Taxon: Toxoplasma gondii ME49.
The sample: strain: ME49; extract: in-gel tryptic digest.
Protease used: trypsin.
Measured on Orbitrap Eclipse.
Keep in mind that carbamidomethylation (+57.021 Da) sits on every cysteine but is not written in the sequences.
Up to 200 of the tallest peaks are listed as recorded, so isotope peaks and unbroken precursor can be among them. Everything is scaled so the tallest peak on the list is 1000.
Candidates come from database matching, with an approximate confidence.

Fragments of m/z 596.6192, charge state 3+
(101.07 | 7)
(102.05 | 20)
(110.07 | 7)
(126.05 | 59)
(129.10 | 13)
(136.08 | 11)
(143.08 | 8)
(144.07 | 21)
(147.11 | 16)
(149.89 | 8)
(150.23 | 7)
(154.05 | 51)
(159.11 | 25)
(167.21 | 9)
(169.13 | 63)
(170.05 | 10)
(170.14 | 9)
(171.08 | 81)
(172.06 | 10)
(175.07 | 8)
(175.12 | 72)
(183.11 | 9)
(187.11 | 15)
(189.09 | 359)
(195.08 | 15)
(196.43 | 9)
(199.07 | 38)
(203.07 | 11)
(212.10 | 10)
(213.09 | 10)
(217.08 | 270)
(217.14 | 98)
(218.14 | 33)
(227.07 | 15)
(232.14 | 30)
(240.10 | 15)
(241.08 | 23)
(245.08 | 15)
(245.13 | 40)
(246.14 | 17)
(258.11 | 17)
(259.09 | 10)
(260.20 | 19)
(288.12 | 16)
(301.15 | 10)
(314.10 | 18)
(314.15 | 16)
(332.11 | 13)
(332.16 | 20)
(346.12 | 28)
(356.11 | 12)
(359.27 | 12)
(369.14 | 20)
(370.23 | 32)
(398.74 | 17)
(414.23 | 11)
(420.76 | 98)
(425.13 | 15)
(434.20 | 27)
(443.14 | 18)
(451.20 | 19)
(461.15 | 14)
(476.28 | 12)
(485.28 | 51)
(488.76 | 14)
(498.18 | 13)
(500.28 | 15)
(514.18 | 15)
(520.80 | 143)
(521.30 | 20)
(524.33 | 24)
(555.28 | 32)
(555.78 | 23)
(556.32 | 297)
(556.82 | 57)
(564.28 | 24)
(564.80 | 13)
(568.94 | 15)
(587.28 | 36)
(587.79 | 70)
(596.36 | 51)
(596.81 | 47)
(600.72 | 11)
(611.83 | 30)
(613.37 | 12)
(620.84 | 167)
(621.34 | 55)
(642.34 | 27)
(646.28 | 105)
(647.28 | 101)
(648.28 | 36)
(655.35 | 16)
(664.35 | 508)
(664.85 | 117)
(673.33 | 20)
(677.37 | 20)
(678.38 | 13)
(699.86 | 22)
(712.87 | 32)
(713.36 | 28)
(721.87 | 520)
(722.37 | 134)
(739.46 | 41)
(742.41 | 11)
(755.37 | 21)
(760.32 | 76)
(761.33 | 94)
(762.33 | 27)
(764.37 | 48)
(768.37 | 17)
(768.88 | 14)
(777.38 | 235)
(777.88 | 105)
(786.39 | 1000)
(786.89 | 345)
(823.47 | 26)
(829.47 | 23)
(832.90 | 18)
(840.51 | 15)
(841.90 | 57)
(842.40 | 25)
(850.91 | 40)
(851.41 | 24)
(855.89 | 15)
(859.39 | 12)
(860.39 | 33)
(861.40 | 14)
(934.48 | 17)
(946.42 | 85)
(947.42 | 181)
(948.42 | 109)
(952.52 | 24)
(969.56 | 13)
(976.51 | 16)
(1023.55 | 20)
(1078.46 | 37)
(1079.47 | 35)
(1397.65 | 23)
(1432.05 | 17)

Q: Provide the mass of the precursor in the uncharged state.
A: 1786.836 Da, the result of (m/z minus 1.00728) times 3.

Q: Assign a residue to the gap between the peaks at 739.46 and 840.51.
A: The spacing of 101.05 matches threonine (T), whose residue mass is 101.05.

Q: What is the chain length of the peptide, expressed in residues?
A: Peptide length = 16 residues.

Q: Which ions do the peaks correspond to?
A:
y1 +R	175.12
y6	739.46
y6(2+)	370.23
y7 +T	840.51
y7(2+)	420.76
y8(2+) +E	485.28
y9(2+) +A	520.80
y10(2+) +A	556.32
y11(2+) +E	620.84
y12(2+) +S	664.35
y13(2+) +D	721.87
y14(2+) +E	786.39
y15(2+) +E	850.91
b2 +SE	217.08
b3 +E	346.12
b4 +D	461.15
y4-NH3	524.33
y7-NH3	823.47
y8-NH3	952.52
y8-H2O(2+)	476.28
y9-NH3	1023.55
y11-H2O(2+)	611.83
y12-H2O(2+)	655.35
y13-H2O(2+)	712.87
y13-NH3(2+)	713.36
y14-H2O(2+)	777.38
y15-H2O(2+)	841.90
b2-H2O	199.07
b4-H2O	443.14
a2	189.09
int(AA)	143.08
int(DS-CO)	175.07
int(DS)	203.07
int(ED-H2O)	227.07
int(EE-H2O)	241.08
int(ED)	245.08
int(EE)	259.09
int(SEA)	288.12
imm(E)	102.05
y9(2+) isotope	521.30
y10(2+) isotope	556.82
y11(2+) isotope	621.34
y12(2+) isotope	664.85
y13(2+) isotope	722.37
y14-H2O(2+) isotope	777.88
y14(2+) isotope	786.89
y15-H2O(2+) isotope	842.40
y15(2+) isotope	851.41

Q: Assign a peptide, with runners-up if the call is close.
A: SEEDSEAAETPTPLRR (near certain, 99%)
Likely also present: IMSVNPDSDGR (2+, m/z 595.78): y2 232.14, b2 245.13, b3 332.16, y4 434.20, y6 646.28, y7 760.32, y8 859.39, y9 946.42